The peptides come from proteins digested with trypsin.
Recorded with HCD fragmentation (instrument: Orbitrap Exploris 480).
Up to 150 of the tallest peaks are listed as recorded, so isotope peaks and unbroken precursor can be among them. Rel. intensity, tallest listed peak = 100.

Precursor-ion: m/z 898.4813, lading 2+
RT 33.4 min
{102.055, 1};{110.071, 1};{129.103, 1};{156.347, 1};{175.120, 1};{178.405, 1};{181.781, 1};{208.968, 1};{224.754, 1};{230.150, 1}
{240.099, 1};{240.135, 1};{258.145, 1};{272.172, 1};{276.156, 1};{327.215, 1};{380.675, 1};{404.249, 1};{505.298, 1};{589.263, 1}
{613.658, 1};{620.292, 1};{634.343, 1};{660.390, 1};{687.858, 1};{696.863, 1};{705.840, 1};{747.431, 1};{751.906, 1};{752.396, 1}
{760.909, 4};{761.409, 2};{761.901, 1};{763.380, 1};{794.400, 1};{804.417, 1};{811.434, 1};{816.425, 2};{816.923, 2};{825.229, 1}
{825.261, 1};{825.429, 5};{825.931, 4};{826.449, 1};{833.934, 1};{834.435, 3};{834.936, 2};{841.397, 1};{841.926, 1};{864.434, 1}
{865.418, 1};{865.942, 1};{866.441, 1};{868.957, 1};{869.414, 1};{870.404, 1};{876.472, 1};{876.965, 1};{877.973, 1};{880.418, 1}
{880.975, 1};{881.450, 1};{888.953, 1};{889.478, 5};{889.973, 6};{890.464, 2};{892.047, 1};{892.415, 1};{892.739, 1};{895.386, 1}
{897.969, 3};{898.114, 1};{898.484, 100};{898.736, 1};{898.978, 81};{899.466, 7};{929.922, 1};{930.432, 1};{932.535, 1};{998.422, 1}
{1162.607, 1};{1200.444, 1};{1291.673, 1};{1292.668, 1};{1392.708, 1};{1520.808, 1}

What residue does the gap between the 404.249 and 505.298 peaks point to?
Difference 101.049, in line with threonine (T) (residue mass 101.048).

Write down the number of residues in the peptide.
16 residues.

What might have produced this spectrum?
RAVGYLSGKTEETKEK, probability 99%

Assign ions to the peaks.
276.156 y2, 404.249 y3, 505.298 y4, 634.343 y5, 763.380 y6, 864.434 y7, 327.215 b3, 660.390 b6, 932.535 b9, 1162.607 b11, 1291.673 b12, 1392.708 b13, 696.863 b13++, 1520.808 b14, 760.909 b14++, 825.429 b15++, 129.103 y1-H2O, 258.145 y2-H2O, 811.434 y15-H2O++, 687.858 b13-H2O++, 751.906 b14-H2O++, 752.396 b14-NH3++, 816.425 b15-H2O++, 889.478 precursor-H2O++, 889.973 precursor-NH3++, 898.484 precursor++, 230.150 internal KT, 102.055 E immonium, 761.409 b14++ isotope, 816.923 b15-H2O++ isotope, 825.931 b15++ isotope, 898.978 precursor++ isotope, 1292.668 b12 isotope

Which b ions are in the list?
b3, b6, b9, b11, b12, b13, b14 and b15.

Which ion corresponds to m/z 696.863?
You are looking at b13++ at m/z 696.863, which corresponds to the first 13 residues (RAVGYLSGKTEET), charge 2+.

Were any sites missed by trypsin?
Yes, 3; the enzyme did not cut after R1, K9 and K14.